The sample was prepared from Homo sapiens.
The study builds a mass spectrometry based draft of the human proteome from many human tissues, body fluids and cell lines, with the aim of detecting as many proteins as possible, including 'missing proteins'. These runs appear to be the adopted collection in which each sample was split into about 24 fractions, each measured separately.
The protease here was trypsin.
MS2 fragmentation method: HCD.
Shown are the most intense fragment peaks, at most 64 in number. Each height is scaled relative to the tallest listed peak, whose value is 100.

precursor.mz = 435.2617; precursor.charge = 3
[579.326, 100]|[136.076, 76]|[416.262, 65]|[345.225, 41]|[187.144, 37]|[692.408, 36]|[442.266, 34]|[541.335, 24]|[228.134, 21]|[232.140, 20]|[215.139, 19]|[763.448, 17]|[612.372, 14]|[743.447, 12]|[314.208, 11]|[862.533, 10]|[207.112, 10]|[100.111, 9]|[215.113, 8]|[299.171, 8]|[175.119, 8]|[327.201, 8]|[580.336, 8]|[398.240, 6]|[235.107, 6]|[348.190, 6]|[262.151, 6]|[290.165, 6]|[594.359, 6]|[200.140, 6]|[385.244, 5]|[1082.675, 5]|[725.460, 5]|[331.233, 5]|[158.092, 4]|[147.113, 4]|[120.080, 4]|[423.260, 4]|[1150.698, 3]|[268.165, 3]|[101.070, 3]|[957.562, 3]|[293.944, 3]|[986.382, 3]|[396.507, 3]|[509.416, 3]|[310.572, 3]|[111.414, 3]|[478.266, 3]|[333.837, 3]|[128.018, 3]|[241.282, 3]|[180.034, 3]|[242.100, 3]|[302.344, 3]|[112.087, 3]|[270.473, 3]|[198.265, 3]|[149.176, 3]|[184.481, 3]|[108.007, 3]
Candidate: TLVQVAIYALGR 0.99
Elemental formula: C60H102N16O16
Calculated monoisotopic mass: 1302.7660 Da
Source protein: Cholesterol side-chain cleavage enzyme, mitochondrial (CYP11A1, P05108)
Measured neutral mass: 1302.763 Da
Residues the ladder does not order: T1-L2
What each peak is:
[579.326, 100] <y5+>|[136.076, 76] <imm Y>|[416.262, 65] <y4+>|[345.225, 41] <y3+>|[187.144, 37] <a2+>|[692.408, 36] <y6+>|[442.266, 34] <b4+>|[541.335, 24] <b5+>|[228.134, 21] <internal VQ>|[232.140, 20] <y2+>|[215.139, 19] <b2+>|[763.448, 17] <y7+>|[612.372, 14] <b6+>|[743.447, 12] <?>|[314.208, 11] <b3+>|[862.533, 10] <?>|[207.112, 10] <internal YA-CO>|[100.111, 9] <?>|[215.113, 8] <y2-NH3+>|[299.171, 8] <internal QVA>|[175.119, 8] <y1+>|[327.201, 8] <internal VQV>|[580.336, 8] <?>|[398.240, 6] <internal VQVA>|[235.107, 6] <internal YA>|[348.190, 6] <internal AIY>|[262.151, 6] <?>|[290.165, 6] <y5++>|[594.359, 6] <b6-H2O+>|[200.140, 6] <internal VQ-CO>|[385.244, 5] <?>|[1082.675, 5] <?>|[725.460, 5] <b7+>|[331.233, 5] <?>|[158.092, 4] <y1-NH3+>|[147.113, 4] <?>|[120.080, 4] <?>|[423.260, 4] <?>|[1150.698, 3] <?>|[268.165, 3] <?>|[101.070, 3] <imm Q>|[957.562, 3] <?>|[293.944, 3] <?>|[986.382, 3] <?>|[396.507, 3] <?>|[509.416, 3] <?>|[310.572, 3] <?>|[111.414, 3] <?>|[478.266, 3] <?>|[333.837, 3] <?>|[128.018, 3] <?>|[241.282, 3] <?>|[180.034, 3] <?>|[242.100, 3] <?>|[302.344, 3] <?>|[112.087, 3] <imm R-NH3>|[270.473, 3] <?>|[198.265, 3] <?>|[149.176, 3] <?>|[184.481, 3] <?>|[108.007, 3] <?>